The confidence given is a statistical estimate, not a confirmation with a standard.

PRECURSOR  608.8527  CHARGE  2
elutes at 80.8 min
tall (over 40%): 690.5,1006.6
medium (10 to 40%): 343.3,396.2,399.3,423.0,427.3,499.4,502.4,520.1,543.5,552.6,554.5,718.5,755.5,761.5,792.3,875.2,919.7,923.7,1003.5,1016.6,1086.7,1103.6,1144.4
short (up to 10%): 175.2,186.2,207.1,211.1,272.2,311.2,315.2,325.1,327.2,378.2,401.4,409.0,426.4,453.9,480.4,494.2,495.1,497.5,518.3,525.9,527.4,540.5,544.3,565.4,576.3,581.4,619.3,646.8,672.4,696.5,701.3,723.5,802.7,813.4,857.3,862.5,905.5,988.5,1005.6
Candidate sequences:
1. IPSGTATSTLIR - 99%
Calculated mass: 1215.6823 Da
Explained intensity: 49%
Bond coverage: 9 of 11
Precursor neutral mass: 1215.691 Da
Order not shown by the fragments: T7-S8
Peak annotations:
- 1006.6: y10
- 690.5: y6
- 919.7: y9
- 552.6: y11 2+
- 1086.7: y11-NH3
- 761.5: y7
- 543.5: y11-H2O 2+
- 502.4: y4
- 423.0: y8-H2O 2+
- 1103.6: y11
- 211.1: b2
- 988.5: y10-H2O
- 327.2: a4
- 672.4: y6-H2O
- 401.4: y3
- 527.4: b6
- 175.2: y1
- 862.5: y8

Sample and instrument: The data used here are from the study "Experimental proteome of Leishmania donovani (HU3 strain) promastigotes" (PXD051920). The analysed material came from Leishmania donovani. Proteins were cut into peptides with trypsin. Instrument | LTQ Orbitrap Velos. Fragment m/z values are accurate only to about 0.5.